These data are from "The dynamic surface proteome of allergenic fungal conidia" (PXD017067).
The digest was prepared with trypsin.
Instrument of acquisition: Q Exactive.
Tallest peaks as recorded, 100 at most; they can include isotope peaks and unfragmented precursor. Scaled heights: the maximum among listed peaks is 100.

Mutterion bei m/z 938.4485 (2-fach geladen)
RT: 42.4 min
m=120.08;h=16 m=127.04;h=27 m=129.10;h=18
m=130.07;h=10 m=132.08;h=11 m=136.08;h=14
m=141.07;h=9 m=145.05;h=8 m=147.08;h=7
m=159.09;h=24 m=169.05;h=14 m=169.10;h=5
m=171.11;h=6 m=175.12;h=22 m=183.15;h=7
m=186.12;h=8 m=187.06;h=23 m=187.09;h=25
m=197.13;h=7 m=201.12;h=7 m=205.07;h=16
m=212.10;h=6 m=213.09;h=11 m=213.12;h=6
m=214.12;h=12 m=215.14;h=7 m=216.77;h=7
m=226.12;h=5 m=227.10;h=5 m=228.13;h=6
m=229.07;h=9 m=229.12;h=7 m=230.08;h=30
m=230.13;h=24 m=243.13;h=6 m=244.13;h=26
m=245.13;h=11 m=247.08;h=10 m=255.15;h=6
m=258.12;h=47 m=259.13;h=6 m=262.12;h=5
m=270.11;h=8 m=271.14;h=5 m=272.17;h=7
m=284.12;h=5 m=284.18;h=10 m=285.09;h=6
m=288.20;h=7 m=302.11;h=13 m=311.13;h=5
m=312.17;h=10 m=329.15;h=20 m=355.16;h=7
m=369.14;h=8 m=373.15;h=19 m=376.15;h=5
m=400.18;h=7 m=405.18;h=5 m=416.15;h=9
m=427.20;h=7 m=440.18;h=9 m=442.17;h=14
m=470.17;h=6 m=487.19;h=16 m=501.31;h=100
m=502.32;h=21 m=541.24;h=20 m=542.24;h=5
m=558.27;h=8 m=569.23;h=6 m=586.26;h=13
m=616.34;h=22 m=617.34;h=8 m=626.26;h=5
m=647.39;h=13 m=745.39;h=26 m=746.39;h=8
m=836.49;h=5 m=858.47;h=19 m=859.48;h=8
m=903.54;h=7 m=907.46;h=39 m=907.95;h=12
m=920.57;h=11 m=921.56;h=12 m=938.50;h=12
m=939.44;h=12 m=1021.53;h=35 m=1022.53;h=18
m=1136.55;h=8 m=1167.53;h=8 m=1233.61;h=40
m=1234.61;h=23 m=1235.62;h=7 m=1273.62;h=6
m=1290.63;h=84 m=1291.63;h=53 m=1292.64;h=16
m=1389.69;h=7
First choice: AWDNVGPDYIEDGGVIR, probability 99%
PTMs: none
Elemental formula: C83H122N22O28
Theoretical neutral mass: 1874.8799 Da
Matched intensity: 58%
Backbone bonds with an ion: 13 of 16
Peak labels: 136.08 [imm Y], 159.09 [imm W], 175.12 [y1], 186.12 [internal-NV-28], 213.09 [internal-PD], 214.12 [internal-NV], 215.14 [internal-IE-28], 230.08 [internal-DN], 230.13 [a2], 243.13 [internal-IE], 258.12 [b2], 259.13 [b2 isotope], 270.11 [internal-GPD], 271.14 [internal-NVG], 288.20 [y2], 302.11 [internal-WD], 329.15 [internal-DNV], 373.15 [b3], 416.15 [internal-WDN], 470.17 [b4-17], 487.19 [b4], 501.31 [y5], 502.32 [y5 isotope], 558.27 [a5], 569.23 [b5-17], 586.26 [b5], 616.34 [y6], 617.34 [y6 isotope], 626.26 [b6-17], 745.39 [y7], 746.39 [y7 isotope], 858.47 [y8], 1021.53 [y9], 1022.53 [y9 isotope], 1136.55 [y10], 1233.61 [y11], 1234.61 [y11 isotope], 1235.62 [y11 2nd isotope], 1273.62 [y12-17], 1290.63 [y12], 1291.63 [y12 isotope], 1292.64 [y12 2nd isotope], 1389.69 [y13]